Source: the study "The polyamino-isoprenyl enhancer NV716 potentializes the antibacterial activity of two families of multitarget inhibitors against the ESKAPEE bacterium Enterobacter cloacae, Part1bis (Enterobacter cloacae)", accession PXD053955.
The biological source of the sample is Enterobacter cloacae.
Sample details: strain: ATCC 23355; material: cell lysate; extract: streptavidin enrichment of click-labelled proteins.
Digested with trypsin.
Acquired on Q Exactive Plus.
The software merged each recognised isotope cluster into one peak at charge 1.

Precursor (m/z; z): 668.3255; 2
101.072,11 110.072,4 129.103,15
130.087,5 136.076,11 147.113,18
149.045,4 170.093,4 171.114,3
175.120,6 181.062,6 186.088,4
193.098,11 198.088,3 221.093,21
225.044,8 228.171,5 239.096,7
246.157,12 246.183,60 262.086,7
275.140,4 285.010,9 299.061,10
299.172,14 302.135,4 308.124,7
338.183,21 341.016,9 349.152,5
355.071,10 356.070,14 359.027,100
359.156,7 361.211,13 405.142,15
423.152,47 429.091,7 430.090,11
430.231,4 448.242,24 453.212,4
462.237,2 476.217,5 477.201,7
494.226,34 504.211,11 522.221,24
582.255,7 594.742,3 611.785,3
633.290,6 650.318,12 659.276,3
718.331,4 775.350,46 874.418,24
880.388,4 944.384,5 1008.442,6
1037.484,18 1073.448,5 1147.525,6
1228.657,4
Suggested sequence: IGQYVGGYHDAR (99%)
Mass error: -0.2 ppm | Matched intensity: 21% | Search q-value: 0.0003 | Order not shown by the fragments: G7-D10
Labelled peaks:
101.072,11[immonium Q] 110.072,4[immonium H] 129.103,15[none]
130.087,5[none] 136.076,11[immonium Y] 147.113,18[none]
149.045,4[none] 170.093,4[none] 171.114,3[b2]
175.120,6[y1] 181.062,6[none] 186.088,4[none]
193.098,11[none] 198.088,3[none] 221.093,21[none]
225.044,8[none] 228.171,5[none] 239.096,7[none]
246.157,12[y2] 246.183,60[none] 262.086,7[none]
275.140,4[none] 285.010,9[none] 299.061,10[none]
299.172,14[b3] 302.135,4[none] 308.124,7[none]
338.183,21[none] 341.016,9[none] 349.152,5[none]
355.071,10[none] 356.070,14[none] 359.027,100[none]
359.156,7[none] 361.211,13[none] 405.142,15[none]
423.152,47[none] 429.091,7[none] 430.090,11[none]
430.231,4[none] 448.242,24[none] 453.212,4[none]
462.237,2[b4] 476.217,5[none] 477.201,7[none]
494.226,34[none] 504.211,11[none] 522.221,24[none]
582.255,7[none] 594.742,3[none] 611.785,3[y11^2+]
633.290,6[none] 650.318,12[none] 659.276,3[none]
718.331,4[y6] 775.350,46[y7] 874.418,24[y8]
880.388,4[none] 944.384,5[none] 1008.442,6[none]
1037.484,18[y9] 1073.448,5[none] 1147.525,6[y10-H2O]
1228.657,4[none]